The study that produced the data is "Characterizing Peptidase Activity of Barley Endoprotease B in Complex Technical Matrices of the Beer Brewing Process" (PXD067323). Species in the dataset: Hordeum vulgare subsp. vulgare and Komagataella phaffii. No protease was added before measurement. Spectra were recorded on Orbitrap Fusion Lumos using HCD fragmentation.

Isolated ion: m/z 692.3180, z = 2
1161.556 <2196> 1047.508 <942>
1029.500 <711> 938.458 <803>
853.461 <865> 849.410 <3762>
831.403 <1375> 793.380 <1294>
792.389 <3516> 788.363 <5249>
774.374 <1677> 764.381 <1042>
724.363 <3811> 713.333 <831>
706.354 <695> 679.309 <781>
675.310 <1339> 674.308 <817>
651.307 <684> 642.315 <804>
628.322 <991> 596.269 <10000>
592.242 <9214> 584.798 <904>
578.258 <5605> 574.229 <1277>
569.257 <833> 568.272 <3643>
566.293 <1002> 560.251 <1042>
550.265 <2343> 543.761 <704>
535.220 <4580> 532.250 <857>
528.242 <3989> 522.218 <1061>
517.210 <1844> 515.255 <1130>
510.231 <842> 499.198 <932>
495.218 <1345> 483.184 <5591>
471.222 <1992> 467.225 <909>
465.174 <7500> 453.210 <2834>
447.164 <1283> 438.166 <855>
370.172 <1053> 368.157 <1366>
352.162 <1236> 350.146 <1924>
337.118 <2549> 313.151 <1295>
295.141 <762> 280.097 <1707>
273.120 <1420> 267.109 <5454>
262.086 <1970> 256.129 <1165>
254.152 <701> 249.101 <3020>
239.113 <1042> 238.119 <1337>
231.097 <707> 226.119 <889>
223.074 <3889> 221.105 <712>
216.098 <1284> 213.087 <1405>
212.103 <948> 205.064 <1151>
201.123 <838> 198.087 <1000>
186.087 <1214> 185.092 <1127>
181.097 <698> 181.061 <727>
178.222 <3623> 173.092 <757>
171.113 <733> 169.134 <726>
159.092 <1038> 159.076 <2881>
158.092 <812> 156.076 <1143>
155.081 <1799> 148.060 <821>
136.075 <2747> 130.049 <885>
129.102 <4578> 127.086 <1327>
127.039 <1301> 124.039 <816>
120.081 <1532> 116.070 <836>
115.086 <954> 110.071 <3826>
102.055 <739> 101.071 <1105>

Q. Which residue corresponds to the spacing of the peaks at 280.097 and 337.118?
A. For a gap of 57.021, the match is glycine (G), with residue mass 57.021.

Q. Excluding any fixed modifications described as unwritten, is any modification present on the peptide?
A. Yes. Modification(s): oxidation on M13.

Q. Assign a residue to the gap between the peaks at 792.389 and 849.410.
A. The gap equals 57.021 and corresponds to glycine (G), which has a residue mass of 57.021.

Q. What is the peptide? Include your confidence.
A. EHTDLPVGPTGGM(ox)G
Probability correct: 0.99

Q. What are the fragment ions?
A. 102.055: a1, 110.071: imm H, 127.086: internal GP-CO, 155.081: internal GP, 159.076: y2-CH4SO, 205.064: y2-H2O, 216.098: y3-CH4SO, 223.074: y2, 238.119: internal GPT-H2O, 239.113: a2, 249.101: b2-H2O, 254.152: internal PVG, 256.129: internal GPT, 262.086: y3-H2O, 267.109: b2, 273.120: y4-CH4SO, 280.097: y3, 313.151: internal GPTG, 337.118: y4, 350.146: b3-H2O, 368.157: b3, 438.166: y5, 465.174: b4-H2O, 467.225: internal HTDL, 471.222: y6-CH4SO, 483.184: b4, 515.255: b10-H2O++, 517.210: y6-H2O, 528.242: y7-CH4SO, 535.220: y6, 543.761: b11-H2O++, 568.272: a5, 574.229: y7-H2O, 578.258: b5-H2O, 592.242: y7, 596.269: b5, 675.310: b6-H2O, 724.363: y9-CH4SO, 774.374: b7-H2O, 788.363: y9, 792.389: b7, 831.403: b8-H2O, 849.410: b8, 1029.500: b10-H2O, 1047.508: b10, 1161.556: b12

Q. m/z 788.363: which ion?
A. The annotation at m/z 788.363 is y9, which stands for the last 9 residues (PVGPTGGMG), charge 1+.

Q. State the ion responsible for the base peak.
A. For m/z 596.269, the assignment is b5: the first 5 residues (EHTDL), charge 1+.

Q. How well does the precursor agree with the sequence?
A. The error is +5.6 ppm, given a calculated m/z of 692.3141.